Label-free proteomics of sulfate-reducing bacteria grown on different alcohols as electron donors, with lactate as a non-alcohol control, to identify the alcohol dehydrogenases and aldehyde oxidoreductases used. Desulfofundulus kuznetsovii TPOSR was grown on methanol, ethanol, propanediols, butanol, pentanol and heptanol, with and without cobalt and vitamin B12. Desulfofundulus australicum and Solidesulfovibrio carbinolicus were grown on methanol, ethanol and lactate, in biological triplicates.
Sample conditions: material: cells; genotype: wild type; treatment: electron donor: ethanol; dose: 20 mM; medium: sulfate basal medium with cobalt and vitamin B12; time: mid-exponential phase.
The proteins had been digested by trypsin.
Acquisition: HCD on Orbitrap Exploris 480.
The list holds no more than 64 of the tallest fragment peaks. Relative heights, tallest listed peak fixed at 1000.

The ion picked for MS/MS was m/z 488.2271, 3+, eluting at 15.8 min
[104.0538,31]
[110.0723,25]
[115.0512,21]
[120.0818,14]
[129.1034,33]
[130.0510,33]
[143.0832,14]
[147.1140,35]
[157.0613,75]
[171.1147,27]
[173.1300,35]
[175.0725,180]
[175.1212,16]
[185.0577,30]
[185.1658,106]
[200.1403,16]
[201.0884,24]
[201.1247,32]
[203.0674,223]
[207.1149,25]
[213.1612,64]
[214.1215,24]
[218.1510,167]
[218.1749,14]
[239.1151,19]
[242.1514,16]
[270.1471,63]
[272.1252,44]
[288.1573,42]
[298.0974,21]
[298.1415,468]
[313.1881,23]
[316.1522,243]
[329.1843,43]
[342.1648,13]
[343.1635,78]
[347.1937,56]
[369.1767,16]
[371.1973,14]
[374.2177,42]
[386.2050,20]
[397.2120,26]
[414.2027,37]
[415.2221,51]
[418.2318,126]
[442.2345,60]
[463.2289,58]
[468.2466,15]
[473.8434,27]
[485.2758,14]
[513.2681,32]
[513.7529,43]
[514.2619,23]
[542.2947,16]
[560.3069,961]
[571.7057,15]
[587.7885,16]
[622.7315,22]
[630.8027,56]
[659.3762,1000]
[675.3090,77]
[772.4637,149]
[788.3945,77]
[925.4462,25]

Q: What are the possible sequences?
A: SDSFTHLDADGAAR, probability 0.99

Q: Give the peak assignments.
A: 175.1212 = y1, 374.2177 = y4, 675.3090 = y7, 788.3945 = y8, 925.4462 = y9, 463.2289 = y9++, 513.7529 = y10++, 630.8027 = y12++, 203.0674 = b2, 272.1252 = y6-NH3++, 185.0577 = b2-H2O, 175.0725 = a2, 110.0723 = Imm-H, 120.0818 = Imm-F
Probably mixed in: DSIVAAAEAK (2+), giving 147.1140 = y1, 218.1510 = y2, 316.1522 = b3, 347.1937 = y3, 415.2221 = b4, 418.2318 = y4, 560.3069 = y6, 659.3762 = y7, 772.4637 = y8